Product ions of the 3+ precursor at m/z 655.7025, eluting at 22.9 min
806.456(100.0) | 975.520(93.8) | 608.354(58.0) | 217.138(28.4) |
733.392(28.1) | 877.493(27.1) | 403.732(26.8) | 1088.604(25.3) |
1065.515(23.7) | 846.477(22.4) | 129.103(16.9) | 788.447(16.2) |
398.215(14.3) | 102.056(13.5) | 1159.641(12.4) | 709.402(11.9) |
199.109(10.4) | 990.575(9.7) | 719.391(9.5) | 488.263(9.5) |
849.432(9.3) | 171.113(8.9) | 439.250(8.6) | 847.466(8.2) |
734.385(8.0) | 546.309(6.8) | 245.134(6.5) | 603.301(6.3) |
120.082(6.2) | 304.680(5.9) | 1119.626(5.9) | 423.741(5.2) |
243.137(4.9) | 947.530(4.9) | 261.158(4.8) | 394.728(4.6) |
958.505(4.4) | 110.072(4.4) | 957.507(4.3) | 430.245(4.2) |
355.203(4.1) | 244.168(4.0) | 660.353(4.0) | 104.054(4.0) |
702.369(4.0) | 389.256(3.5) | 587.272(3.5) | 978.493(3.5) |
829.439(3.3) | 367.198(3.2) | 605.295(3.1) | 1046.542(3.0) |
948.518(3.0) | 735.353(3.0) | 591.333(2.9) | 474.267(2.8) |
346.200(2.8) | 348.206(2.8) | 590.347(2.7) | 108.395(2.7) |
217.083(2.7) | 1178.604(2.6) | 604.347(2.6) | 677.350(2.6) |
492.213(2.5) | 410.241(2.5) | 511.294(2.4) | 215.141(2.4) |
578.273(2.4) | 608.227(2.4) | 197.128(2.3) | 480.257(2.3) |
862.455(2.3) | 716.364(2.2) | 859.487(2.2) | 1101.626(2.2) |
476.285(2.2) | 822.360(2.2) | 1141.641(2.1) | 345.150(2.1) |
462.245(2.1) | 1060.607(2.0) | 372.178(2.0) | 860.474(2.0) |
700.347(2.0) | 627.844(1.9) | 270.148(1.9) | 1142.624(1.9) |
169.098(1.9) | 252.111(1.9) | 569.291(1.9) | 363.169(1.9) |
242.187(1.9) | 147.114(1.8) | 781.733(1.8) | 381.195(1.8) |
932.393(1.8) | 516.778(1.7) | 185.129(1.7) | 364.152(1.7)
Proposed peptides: {"KIFSQELEIAPTPLHNK": "confident"}
Modifications: none
Molecular formula: C90H145N23O26
Calculated monoisotopic mass: 1964.0731 Da
Matched intensity: 79%
Bond coverage: 14 of 16
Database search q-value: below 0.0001
From protein: 4Fe-4S ferredoxin-type, iron-sulphur binding domain protein (DEACI_2849, A0A8S0XC87)
Organism: Acididesulfobacillus acetoxydans
Neutral mass: 1964.086 Da
Labelled peaks: 102.056 (E immonium); 110.072 (H immonium); 120.082 (F immonium); 129.103 (y1-H2O); 147.114 (y1); 169.098 (int. AP); 171.113 (int. PT-CO); 185.129 (int. IA); 199.109 (int. PT); 215.141 (int. EL-CO); 242.187 (b2); 243.137 (int. EL); 252.111 (int. HN); 261.158 (y2); 270.148 (int. APT); 304.680 (y5++); 346.200 (y6-H2O++); 348.206 (int. PLH); 355.203 (y6++); 363.169 (int. FSQ); 367.198 (b6++); 372.178 (int. ELE); 389.256 (b3); 394.728 (y7-H2O++); 398.215 (y3); 403.732 (y7++); 423.741 (b7++); 430.245 (y8-H2O++); 439.250 (y8++); 462.245 (int. PLHN); 476.285 (b4); 488.263 (b8++); 492.213 (int. FSQE); 546.309 (int. PTPLH); 591.333 (y5-NH3); 604.347 (b5); 608.354 (y5); 660.353 (int. PTPLHN); 709.402 (y6); 716.364 (b6-NH3); 719.391 (b13-NH3++); 733.392 (b6); 788.447 (y7-H2O); 806.456 (y7); 846.477 (b7); 859.487 (y8-H2O); 860.474 (y8-NH3); 862.455 (y15++); 877.493 (y8); 947.530 (a8); 957.507 (b8-H2O); 958.505 (b8-H2O isotope); 975.520 (b8); 990.575 (y9); 1060.607 (a9); 1088.604 (b9); 1119.626 (y10); 1142.624 (b10-NH3); 1159.641 (b10)
Probably co-isolated: MISEFVTEEPK/2 at m/z 655.32, with 244.168 (y2); 245.134 (b2); 603.301 (y5); 702.369 (y6); 1065.515 (y9); 1178.604 (y10)

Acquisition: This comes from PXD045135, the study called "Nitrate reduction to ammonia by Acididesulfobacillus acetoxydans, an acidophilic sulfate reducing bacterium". Origin (species): Acididesulfobacillus acetoxydans. Sample details: strain: DSM 29876; material: cells; medium: anoxic basal medium with glycerol and yeast extract; time: mid-exponential phase; treatment: nitrate as electron acceptor (20 mM nitrate). Proteins were cut into peptides with trypsin. Instrument and fragmentation method: Orbitrap Exploris 480, HCD.